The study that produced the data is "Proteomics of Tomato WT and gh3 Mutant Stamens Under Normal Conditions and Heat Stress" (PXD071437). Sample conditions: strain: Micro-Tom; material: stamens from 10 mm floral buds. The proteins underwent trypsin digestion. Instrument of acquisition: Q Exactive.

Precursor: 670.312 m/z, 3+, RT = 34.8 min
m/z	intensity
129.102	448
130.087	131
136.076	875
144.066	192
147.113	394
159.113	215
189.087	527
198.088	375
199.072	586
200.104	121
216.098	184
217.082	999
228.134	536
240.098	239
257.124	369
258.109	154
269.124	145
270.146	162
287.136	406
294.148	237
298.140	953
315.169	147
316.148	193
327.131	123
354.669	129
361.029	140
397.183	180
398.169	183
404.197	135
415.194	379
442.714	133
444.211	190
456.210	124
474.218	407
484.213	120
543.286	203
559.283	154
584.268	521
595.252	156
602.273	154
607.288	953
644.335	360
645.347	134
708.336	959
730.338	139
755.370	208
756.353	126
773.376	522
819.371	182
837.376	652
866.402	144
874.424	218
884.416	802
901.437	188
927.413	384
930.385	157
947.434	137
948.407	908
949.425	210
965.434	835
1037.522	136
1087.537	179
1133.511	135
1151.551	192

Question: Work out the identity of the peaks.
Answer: 147.11 -> y1, 294.15 -> y2, 607.29 -> y5, 708.34 -> y6, 354.67 -> y6 2+, 837.38 -> y7, 965.43 -> y8, 1151.55 -> y10, 947.43 -> y17 2+, 217.08 -> b2, 316.15 -> b3, 444.21 -> b4, 602.27 -> b6, 730.34 -> b7, 129.10 -> y1-H2O, 130.09 -> y1-NH3, 404.20 -> y3-H2O, 543.29 -> y5-CH4SO, 644.34 -> y6-CH4SO, 773.38 -> y7-CH4SO, 819.37 -> y7-H2O, 901.44 -> y8-CH4SO, 948.41 -> y8-NH3, 474.22 -> y8-H2O 2+, 1087.54 -> y10-CH4SO, 1133.51 -> y10-H2O, 199.07 -> b2-H2O, 298.14 -> b3-H2O, 584.27 -> b6-H2O, 927.41 -> b9-H2O, 189.09 -> a2, 198.09 -> int(QS-H2O), 200.10 -> int(AQ), 216.10 -> int(QS), 228.13 -> int(VQ), 240.10 -> int(QE-H2O), 257.12 -> int(QQ), 258.11 -> int(QE), 269.12 -> int(QSA-H2O), 287.14 -> int(QSA), 315.17 -> int(VQS), 415.19 -> int(QSAQ)

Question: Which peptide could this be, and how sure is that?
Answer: DTVQSAQQSVQETGQQM(ox)K
Confidence: 0.99
Runners-up: none